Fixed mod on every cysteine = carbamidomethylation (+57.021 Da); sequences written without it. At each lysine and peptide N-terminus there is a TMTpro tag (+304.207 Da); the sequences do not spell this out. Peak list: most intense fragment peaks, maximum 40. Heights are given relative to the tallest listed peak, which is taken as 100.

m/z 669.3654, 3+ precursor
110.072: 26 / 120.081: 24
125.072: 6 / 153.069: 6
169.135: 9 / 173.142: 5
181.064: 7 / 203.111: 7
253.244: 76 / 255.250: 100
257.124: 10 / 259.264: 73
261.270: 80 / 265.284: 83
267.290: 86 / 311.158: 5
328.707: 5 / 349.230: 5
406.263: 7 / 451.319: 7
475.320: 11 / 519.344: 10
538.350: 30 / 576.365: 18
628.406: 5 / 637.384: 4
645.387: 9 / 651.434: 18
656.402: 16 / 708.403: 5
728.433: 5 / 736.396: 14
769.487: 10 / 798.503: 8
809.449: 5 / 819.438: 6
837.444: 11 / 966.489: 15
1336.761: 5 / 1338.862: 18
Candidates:
* GLTCTEQNFISK - high, 99%
Formula: C75[13C]14H146N18[15N]4O27S; Calculated monoisotopic mass: 2005.0800 Da; Error: -2.8 ppm; Intensity explained: 20%; Cleavages seen: 9 of 11; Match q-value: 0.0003; Order taken from the database: G1-L2, Q7-N8
Labelled peaks:
451.319  y1
538.350  y2
651.434  y3
798.503  y4
475.320  b2
576.365  b3
736.396  b4
837.444  b5
966.489  b6
819.438  b5-H2O
708.403  a4
809.449  a5
120.081  imm F

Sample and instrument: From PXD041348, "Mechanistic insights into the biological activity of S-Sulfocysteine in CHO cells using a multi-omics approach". Species sampled: Cricetulus griseus. Conditions of this sample: run type: fraction series; strain: CHO-K1 GS; material: cells; extract: tryptic peptides, high pH reversed-phase fraction; fraction: fraction 3. Proteolysis: trypsin. Mass spectrometer used: timsTOF Pro.